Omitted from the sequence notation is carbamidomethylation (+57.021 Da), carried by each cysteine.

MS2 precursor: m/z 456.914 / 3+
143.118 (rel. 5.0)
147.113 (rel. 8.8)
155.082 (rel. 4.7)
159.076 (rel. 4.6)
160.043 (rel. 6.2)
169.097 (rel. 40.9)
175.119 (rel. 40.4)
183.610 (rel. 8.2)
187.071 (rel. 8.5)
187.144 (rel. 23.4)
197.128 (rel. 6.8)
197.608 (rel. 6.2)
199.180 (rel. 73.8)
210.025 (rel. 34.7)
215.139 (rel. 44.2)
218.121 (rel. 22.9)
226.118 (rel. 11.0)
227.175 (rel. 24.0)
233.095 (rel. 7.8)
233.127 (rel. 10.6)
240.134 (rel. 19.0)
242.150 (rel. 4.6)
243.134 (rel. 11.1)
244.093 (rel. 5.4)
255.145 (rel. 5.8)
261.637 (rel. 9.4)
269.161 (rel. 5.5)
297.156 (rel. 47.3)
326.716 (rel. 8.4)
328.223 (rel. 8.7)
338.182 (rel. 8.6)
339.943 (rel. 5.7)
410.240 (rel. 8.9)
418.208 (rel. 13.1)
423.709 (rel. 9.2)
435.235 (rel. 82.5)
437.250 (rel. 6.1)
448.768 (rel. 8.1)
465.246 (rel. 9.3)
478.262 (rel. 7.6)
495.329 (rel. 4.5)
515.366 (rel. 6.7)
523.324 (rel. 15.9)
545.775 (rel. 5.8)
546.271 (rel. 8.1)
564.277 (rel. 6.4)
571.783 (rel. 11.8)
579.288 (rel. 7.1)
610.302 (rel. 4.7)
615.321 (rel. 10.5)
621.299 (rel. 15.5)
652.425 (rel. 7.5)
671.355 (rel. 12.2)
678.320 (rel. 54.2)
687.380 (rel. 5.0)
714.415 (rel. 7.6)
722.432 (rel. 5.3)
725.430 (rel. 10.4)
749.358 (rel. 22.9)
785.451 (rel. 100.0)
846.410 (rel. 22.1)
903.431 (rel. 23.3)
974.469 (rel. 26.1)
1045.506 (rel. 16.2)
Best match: LLPAAGPAGGEPYR
Estimated confidence: near certain
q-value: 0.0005
Taxon: Homo sapiens
Precursor neutral mass: 1367.720 Da
Stretches of unproven order: none
Fragment ions: 175.119 (y1), 338.182 (y2), 435.235 (y3), 218.121 (y3^2), 564.277 (y4), 621.299 (y5), 678.320 (y6), 749.358 (y7), 846.410 (y8), 423.709 (y8^2), 903.431 (y9), 974.469 (y10), 1045.506 (y11), 571.783 (y12^2), 227.175 (b2), 523.324 (b6), 418.208 (y3-17), 546.271 (y4-18), 199.180 (a2), 495.329 (a6), 155.082 (internal GP), 159.076 (internal GE-28), 169.097 (internal PA), 187.071 (internal GE), 226.118 (internal AGP), 240.134 (internal PAA), 244.093 (internal GGE), 297.156 (internal PAAG), 465.246 (internal PAAGPA)

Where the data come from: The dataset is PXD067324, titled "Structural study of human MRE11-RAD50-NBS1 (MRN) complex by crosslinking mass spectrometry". The sample comes from Homo sapiens. The sample: material: purified recombinant MRN complex with ATM and DNA; strain: Expi293F (expression host); treatment: BS3 crosslinking with 80 bp dsDNA, ATP and ATM; extract: in-gel trypsin digest. Protein cleavage by trypsin. Mass spectrometer: Orbitrap Exploris 480. Charge deconvolution was applied to those fragments whose charge was readable.